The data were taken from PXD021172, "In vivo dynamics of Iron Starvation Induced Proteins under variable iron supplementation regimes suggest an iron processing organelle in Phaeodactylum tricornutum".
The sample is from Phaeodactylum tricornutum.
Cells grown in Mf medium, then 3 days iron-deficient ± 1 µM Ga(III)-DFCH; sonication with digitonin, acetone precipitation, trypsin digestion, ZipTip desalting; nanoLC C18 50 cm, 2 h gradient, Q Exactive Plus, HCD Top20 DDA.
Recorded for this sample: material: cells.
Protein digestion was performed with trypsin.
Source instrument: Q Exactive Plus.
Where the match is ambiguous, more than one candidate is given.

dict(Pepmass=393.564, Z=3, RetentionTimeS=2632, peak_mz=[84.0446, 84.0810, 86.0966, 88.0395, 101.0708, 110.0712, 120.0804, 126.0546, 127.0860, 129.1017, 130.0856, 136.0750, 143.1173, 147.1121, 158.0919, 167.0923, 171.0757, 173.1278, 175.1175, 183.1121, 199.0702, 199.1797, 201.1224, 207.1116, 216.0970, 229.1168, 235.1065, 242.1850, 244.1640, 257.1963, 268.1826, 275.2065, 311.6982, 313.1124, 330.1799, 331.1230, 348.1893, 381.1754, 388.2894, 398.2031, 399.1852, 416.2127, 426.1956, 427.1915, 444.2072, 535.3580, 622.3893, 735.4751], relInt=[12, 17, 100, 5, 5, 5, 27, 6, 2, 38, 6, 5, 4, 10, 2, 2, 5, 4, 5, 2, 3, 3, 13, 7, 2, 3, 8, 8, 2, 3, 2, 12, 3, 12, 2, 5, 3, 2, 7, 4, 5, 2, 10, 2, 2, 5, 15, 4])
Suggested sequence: QSDIISFLKK
Confidence: 99%
Modified residues: none
Molecular formula: C54H91N13O16
Monoisotopic mass: 1177.6707 Da
Explained intensity: 87%
Bonds covered: 8 of 9
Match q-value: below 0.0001
Measured neutral mass: 1177.670 Da
Order not fixed by the main ion series: Q1-S2
Peak annotations: 86.0966 = imm. L/I | 129.1017 = y1-H2O | 120.0804 = imm. F | 84.0810 = imm. K-NH3 | 622.3893 = y5 | 201.1224 = int. IS | 313.1124 = b3-H2O | 84.0446 = imm. Q-NH3 | 275.2065 = y2 | 426.1956 = b4-H2O | 147.1121 = y1 | 235.1065 = int. SF | 242.1850 = int. LK | 207.1116 = int. SF-CO | 388.2894 = y3 | 130.0856 = y1-NH3 | 331.1230 = b3 | 88.0395 = imm. D | 101.0708 = a1 | 535.3580 = y4 | 173.1278 = int. IS-CO | 735.4751 = y6 | 257.1963 = y2-H2O | 311.6982 = y5 2+ | 348.1893 = int. ISF | 199.0702 = b2-NH3 | 229.1168 = int. DI | 330.1799 = int. ISF-H2O | 183.1121 = int. IS-H2O | 444.2072 = b4 | 216.0970 = b2 | 416.2127 = a4 | 268.1826 = y4 2+